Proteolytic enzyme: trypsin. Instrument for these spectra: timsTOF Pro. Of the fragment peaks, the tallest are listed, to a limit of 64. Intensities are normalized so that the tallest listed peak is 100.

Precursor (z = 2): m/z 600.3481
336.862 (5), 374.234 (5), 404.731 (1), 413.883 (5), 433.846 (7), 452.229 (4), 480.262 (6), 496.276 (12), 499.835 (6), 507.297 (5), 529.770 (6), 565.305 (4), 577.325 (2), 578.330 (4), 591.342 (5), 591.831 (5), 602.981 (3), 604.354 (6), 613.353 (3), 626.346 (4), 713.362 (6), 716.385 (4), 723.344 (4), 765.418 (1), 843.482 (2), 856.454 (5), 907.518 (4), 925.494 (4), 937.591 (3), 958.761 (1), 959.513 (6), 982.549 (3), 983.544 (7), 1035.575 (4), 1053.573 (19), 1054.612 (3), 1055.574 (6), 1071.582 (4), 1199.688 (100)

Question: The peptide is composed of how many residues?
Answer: Peptide length = 11 residues.

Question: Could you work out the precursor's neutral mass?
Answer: With 1.00728 as the proton mass, (m/z − 1.00728) × 2 = 1198.682 Da.

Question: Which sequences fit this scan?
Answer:
#1 KLDKHAAAFAK (near certain)

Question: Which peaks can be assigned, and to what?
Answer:
m/z 507.297: y5
m/z 578.330: y6
m/z 591.342: precursor-H2O^2
m/z 591.831: precursor-NH3^2
m/z 604.354: b5-H2O
m/z 843.482: y8
m/z 982.549: b9
m/z 1035.575: b10-H2O
m/z 1053.573: b10
m/z 1071.582: y10
m/z 1199.688: precursor

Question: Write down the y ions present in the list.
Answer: y5, y6, y8 and y10.